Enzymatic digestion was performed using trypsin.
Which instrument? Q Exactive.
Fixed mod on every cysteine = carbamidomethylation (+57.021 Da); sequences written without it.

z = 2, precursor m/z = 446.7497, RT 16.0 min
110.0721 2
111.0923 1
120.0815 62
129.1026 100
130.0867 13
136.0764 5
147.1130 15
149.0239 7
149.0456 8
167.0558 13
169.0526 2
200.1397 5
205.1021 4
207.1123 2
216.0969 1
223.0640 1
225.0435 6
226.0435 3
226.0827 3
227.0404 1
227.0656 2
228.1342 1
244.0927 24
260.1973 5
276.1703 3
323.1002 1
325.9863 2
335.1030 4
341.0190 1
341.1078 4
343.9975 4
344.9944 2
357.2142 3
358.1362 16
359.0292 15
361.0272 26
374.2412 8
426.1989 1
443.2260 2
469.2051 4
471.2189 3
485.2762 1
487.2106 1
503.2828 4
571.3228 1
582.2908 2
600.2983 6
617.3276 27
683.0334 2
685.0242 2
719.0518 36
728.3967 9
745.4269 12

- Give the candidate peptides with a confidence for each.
  FKNENIK (0.99)

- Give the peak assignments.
  imm F 120.0815, y1-H2O 129.1026, y1-NH3 130.0867, y1 147.1130, y2 260.1973, b2 276.1703, y3-NH3 357.2142, NEN internal 358.1362, y3 374.2412, NENI internal 471.2189, y4-H2O 485.2762, y4 503.2828, y5-NH3 600.2983, y5 617.3276, y6-NH3 728.3967, y6 745.4269

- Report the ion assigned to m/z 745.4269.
  The m/z 745.4269 peak is y6, meaning the last 6 residues (KNENIK), charge 1+.